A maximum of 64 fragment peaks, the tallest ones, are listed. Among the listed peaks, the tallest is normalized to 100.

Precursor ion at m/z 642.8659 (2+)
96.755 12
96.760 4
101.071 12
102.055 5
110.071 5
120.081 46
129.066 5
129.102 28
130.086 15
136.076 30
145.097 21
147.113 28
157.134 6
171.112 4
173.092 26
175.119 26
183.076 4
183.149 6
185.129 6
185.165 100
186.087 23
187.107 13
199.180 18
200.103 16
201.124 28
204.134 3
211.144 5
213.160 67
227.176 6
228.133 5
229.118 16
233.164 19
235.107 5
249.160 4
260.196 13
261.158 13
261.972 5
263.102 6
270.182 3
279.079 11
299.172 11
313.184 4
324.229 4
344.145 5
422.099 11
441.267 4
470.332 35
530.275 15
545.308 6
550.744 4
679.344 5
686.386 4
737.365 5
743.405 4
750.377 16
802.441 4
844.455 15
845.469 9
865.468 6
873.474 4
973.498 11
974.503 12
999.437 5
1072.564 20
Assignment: VIVEDC(cam)VPILK (confidence 99%)
Modifications: carbamidomethylation on C6
Molecular formula: C58H101N13O17S
Calculated mass: 1283.7159 Da
Mass error: +1.0 ppm
Explained intensity: 41%
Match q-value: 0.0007
Neutral mass: 1283.717 Da
Fragment matches:
immonium E 102.055
y1-H2O 129.102
y1-NH3 130.086
y1 147.113
a2 185.165
b2 213.160
y2 260.196
PIL internal 324.229
VED internal 344.145
b4 441.267
y4 470.332
y7 844.455
y8 973.498
y8 isotope 974.503
y9 1072.564

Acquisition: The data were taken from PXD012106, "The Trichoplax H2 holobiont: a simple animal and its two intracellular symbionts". Derived from Trichoplax sp. H2. FASP digestion of pooled Trichoplax (10 or 30 animals), 0.8-3 ug peptide, nanoLC 75 cm C18 column with 460 min gradient, Q Exactive Plus. Experimental condition: material: whole animals. The digestion used trypsin. Fragmentation type: HCD.